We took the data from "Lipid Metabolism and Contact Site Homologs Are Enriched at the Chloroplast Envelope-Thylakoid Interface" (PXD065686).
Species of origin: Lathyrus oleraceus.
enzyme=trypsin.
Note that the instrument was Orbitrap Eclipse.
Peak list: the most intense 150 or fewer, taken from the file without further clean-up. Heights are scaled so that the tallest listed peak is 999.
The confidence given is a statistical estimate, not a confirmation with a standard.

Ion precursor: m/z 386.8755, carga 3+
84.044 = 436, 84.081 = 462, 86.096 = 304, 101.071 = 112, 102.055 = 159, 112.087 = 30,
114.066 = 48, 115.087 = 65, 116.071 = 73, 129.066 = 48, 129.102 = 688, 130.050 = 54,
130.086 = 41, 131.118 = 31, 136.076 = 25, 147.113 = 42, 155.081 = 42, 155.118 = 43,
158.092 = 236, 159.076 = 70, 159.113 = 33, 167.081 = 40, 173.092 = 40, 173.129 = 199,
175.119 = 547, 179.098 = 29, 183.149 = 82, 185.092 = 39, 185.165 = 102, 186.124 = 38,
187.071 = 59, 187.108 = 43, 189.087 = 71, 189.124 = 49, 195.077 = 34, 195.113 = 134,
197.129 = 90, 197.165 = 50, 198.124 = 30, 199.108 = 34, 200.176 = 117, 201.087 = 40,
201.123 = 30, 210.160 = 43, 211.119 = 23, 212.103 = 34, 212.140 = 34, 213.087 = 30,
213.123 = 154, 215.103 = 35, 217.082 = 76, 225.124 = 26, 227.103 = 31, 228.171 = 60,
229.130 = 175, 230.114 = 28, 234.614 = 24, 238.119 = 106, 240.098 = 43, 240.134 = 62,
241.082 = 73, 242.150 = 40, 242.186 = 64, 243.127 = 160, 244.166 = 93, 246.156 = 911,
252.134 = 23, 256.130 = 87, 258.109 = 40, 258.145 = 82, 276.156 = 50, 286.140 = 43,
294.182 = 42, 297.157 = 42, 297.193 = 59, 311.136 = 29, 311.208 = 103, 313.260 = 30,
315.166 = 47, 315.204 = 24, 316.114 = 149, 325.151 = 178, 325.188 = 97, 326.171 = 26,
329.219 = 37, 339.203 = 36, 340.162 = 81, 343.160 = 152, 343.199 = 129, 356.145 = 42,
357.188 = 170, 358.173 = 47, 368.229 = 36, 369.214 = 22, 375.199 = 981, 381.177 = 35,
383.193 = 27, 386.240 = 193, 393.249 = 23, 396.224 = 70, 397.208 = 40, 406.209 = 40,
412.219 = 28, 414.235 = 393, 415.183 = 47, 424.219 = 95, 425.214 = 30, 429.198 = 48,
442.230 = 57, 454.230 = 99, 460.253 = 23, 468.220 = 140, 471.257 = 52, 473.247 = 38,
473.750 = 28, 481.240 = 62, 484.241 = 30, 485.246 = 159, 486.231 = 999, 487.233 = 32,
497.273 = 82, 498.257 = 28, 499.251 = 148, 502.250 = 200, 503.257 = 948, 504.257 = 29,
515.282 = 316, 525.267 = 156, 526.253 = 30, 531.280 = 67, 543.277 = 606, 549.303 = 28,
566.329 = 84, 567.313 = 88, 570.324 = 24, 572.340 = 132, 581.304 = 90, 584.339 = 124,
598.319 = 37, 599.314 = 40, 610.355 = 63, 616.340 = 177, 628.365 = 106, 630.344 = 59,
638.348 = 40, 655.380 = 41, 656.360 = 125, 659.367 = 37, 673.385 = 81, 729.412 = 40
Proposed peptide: KVDAELQEAR
Confidence: 99%
Could also be: n/a
Calculated mass: 1157.6041 Da | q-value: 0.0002 | Organism: Pisum sativum
Explained peaks:
84.04	imm(E-H2O)
84.08	imm(K-NH3)
86.10	imm(L/I)
101.07	imm(Q)
102.06	imm(E)
112.09	imm(R-NH3)
158.09	y1-NH3
159.08	internal DA-CO
173.09	internal AE-CO
175.12	y1
179.10	y3-H2O^2
187.07	internal DA
187.11	internal VD-CO
199.11	b4-NH3^2
200.18	a2
201.09	internal AE
210.16	b2-H2O
215.10	internal VD
228.17	b2
229.13	y2-NH3
230.11	internal QE-CO
240.10	internal QE-H2O
242.15	internal LQ
243.13	y4-H2O^2
246.16	y2
252.13	y4^2
258.11	internal QE
286.14	internal VDA
315.20	a3
316.11	internal DAE
325.19	b3-H2O
326.17	b3-NH3
343.20	b3
357.19	y3-H2O
358.17	y3-NH3
375.20	y3
386.24	a4
396.22	b4-H2O
397.21	b4-NH3
414.24	b4
415.18	internal VDAE
429.20	internal DAEL
442.23	internal AELQ
484.24	b9-NH3^2
485.25	y4-H2O
486.23	y4-NH3
487.23	y4-NH3 13C
503.26	y4
504.26	y4 13C
515.28	a5
525.27	b5-H2O
526.25	b5-NH3
543.28	b5
599.31	y5-NH3
616.34	y5
628.37	a6
638.35	b6-H2O
656.36	b6